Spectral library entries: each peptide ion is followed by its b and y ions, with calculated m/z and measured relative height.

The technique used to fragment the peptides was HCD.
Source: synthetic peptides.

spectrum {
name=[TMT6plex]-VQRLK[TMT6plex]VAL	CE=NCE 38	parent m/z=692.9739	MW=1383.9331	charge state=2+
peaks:
329.239 ... 420 b1
457.297 ... 120 b2
464.829 ... 80 y6²⁺
528.858 ... 170 y7²⁺
542.374 ... 759 b5²⁺
591.908 ... 789 b6²⁺
627.427 ... 999 b7²⁺
659.465 ... 250 y4
726.482 ... 120 b4
772.549 ... 240 y5
928.651 ... 60 y6
1056.709 ... 230 y7
}

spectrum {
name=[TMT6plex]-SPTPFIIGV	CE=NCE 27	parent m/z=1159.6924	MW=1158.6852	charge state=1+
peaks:
317.202 ... 230 b1
401.276 ... 10 y4
515.303 ... 569 b3
645.397 ... 200 y6
759.424 ... 390 b5
843.497 ... 390 y8
872.508 ... 999 b6
985.592 ... 999 b7
1042.613 ... 200 b8
}

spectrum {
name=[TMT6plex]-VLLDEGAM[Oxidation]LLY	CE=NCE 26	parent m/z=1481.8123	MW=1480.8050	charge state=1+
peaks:
329.239 ... 80 b1
442.323 ... 100 b2
555.407 ... 190 b3
670.434 ... 509 b4
799.476 ... 370 b5
856.498 ... 170 b6
927.535 ... 400 b7
1040.497 ... 10 y9
1074.570 ... 410 b8
1153.581 ... 40 y10
1187.654 ... 649 b9
1300.738 ... 999 b10
}

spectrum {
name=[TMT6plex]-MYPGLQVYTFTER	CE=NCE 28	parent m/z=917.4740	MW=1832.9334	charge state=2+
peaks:
175.119 ... 280 y1
304.162 ... 30 y2
361.211 ... 719 b1
405.209 ... 40 y3
524.274 ... 999 b2
653.325 ... 40 y5
678.348 ... 30 b4
791.432 ... 80 b5
816.389 ... 60 y6
915.457 ... 50 y7
919.491 ... 170 b6
1018.559 ... 80 b7
1043.516 ... 50 y8
1181.623 ... 40 b8
1310.674 ... 350 y11
}

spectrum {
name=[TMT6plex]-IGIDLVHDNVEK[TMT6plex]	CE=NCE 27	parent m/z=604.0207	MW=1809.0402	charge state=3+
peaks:
343.254 ... 50 b1
376.276 ... 200 y1
400.276 ... 10 b2
485.761 ... 999 y6²⁺
489.303 ... 460 b7²⁺
505.318 ... 609 y2
513.360 ... 20 b3
535.296 ... 70 y7²⁺
546.816 ... 639 b8²⁺
591.838 ... 290 y8²⁺
603.838 ... 549 b9²⁺
628.387 ... 420 b4
649.351 ... 10 y9²⁺
653.372 ... 380 b10²⁺
717.893 ... 80 b11²⁺
718.430 ... 330 y4
734.404 ... 40 y11²⁺
741.471 ... 280 b5
833.457 ... 390 y5
840.539 ... 519 b6
970.516 ... 80 y6
977.598 ... 10 b7
}